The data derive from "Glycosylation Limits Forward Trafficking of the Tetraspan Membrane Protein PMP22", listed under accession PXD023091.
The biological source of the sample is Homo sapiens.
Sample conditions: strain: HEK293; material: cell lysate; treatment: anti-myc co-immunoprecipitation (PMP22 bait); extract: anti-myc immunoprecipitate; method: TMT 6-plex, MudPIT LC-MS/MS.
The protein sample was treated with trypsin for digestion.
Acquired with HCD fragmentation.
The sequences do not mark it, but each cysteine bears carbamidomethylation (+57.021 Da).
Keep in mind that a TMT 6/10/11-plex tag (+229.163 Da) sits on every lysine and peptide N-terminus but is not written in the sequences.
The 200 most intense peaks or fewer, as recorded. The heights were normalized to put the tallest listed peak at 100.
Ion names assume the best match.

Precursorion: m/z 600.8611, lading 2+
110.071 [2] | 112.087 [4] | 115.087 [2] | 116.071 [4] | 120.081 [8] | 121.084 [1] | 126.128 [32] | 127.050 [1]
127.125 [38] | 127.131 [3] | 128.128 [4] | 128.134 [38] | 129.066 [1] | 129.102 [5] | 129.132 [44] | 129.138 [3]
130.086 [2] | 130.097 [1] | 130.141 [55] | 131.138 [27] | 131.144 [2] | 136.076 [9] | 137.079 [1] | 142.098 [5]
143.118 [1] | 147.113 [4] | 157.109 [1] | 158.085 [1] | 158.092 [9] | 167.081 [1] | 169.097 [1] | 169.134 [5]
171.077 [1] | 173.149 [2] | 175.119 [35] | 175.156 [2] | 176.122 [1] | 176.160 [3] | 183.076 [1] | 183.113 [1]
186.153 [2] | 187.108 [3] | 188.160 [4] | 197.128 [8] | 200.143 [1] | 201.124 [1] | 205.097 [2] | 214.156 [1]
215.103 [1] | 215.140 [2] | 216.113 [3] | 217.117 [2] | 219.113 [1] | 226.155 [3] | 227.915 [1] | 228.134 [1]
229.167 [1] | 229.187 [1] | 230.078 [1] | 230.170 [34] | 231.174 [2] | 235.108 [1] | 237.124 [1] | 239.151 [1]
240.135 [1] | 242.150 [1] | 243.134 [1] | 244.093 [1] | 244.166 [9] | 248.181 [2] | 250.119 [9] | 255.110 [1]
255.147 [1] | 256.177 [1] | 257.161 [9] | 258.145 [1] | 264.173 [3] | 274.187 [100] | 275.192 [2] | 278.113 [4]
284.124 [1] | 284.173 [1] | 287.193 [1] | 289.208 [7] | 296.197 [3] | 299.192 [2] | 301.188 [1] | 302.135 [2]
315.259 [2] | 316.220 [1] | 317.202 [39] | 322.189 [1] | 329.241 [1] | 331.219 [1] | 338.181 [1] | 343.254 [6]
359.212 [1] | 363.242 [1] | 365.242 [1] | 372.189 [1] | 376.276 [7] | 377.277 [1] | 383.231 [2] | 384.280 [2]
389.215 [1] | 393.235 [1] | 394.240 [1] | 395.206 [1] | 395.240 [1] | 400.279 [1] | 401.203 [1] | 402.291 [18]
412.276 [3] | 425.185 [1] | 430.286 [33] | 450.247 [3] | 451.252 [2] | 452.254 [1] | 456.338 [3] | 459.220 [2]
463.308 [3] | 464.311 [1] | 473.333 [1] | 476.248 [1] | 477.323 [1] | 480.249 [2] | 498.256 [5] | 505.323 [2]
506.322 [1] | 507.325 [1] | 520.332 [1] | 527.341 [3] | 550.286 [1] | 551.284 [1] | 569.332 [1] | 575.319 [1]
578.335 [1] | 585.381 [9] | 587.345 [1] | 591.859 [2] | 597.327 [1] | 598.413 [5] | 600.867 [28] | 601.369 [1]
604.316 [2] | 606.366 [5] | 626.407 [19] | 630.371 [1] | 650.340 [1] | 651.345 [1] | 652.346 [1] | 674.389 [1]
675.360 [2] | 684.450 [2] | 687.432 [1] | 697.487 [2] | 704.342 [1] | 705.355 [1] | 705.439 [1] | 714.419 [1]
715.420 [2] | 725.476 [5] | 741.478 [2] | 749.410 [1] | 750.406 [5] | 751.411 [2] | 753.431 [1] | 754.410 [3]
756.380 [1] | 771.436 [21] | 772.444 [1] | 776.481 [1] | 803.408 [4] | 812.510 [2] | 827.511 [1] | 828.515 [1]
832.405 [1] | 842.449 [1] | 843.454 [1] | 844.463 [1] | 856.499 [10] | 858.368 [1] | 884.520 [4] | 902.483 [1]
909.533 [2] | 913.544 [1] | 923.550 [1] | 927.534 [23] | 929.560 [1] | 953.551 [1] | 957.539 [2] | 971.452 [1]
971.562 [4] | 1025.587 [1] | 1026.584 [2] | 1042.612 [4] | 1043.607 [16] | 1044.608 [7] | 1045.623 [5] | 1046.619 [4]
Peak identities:
y1+	175.12
y2+	274.19
y3+	389.22
y4+	476.25
y5+	575.32
y6+	674.39
y7+	771.44
y8+	884.52
b1+	317.20
b2+	430.29
b3+	527.34
b4+	626.41
b5+	725.48
b6+	812.51
b7+	927.53
y1-H2O+	157.11
y1-NH3+	158.09
y2-H2O+	256.18
y2-NH3+	257.16
y3-NH3+	372.19
y4-NH3+	459.22
y7-H2O+	753.43
y7-NH3+	754.41
b2-H2O+	412.28
b7-H2O+	909.53
a1+	289.21
a2+	402.29
a4+	598.41
parent-H2O++	591.86
int. VS-H2O	169.10
int. PV-CO	169.13
int. VS	187.11
int. PV	197.13
int. DV	215.10
int. VSD-H2O	284.12
int. PVV	296.20
int. VSD	302.14
int. PVVS	383.23
int. VVSD	401.20
int. PVVSD	498.26
int. PVVSDV	597.33
Imm-R-NH3	112.09
whole tag	230.17
tag reporter	126.13
tag reporter	127.13
tag reporter	127.13
tag reporter	128.13
tag reporter	128.13
tag reporter	129.13
tag reporter	129.14
tag reporter	130.14
tag reporter	131.14
tag reporter	131.14
y1+ M+1	176.12
whole tag M+1	231.17
y2+ M+1	275.19
y7+ M+1	772.44
Matches:
  SIPVVSDVR, 99%
Elemental formula: C50[13C]4H94N13[15N]O16 | Monoisotopic mass: 1199.7077 Da | Precursor mass error: -0.0 ppm | Intensity explained: 68% | Cleavage: one end was not made by the enzyme | Stretches of unproven order: none